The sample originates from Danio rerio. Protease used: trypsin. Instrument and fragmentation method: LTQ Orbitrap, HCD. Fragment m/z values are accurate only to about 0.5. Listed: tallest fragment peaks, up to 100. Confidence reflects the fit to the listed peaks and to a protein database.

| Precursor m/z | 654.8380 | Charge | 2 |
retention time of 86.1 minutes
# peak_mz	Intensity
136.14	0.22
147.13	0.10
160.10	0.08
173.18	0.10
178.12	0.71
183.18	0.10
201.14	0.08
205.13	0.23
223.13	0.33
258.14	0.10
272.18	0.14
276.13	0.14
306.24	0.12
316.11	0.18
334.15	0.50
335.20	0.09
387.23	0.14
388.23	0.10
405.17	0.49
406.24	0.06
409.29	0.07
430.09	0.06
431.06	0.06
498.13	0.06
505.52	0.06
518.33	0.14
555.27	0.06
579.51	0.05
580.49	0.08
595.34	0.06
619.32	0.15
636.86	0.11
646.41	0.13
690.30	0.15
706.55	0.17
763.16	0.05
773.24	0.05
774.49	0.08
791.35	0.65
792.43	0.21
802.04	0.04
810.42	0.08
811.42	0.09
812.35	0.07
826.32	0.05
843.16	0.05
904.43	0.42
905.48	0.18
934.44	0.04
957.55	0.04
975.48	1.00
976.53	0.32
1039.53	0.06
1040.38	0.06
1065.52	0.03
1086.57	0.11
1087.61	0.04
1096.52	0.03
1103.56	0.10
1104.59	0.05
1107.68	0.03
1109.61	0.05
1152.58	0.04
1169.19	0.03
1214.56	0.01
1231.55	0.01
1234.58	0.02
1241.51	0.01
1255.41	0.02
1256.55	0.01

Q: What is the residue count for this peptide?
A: It has 11 residues.

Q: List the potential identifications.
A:
* (ac)-YQAITATLEEK | 90%

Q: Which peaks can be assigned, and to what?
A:
imm(Y) 136.14
y1 147.13
a1 178.12
y2-H2O 258.14
y2 276.13
a2 306.24
b2-H2O 316.11
b2 334.15
y3 or b3 405.17
y4 or b4 518.33
y5 or b5 619.32
y6 or b6 690.30
y7 791.35
y7 13C 792.43
y8 904.43
y8 13C 905.48
y9-H2O 957.55
y9 975.48
y9 13C 976.53
y10-NH3 1086.57
y10-NH3 13C 1087.61
y10 1103.56
y10 13C 1104.59

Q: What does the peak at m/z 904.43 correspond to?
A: m/z 904.43 corresponds to y8, i.e. the last 8 residues (ITATLEEK), charge 1+.

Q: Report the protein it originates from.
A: Large ribosomal subunit protein uL13 (rpl13a, Q1LYB7), residues 151 to 161.

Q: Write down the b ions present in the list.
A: b2.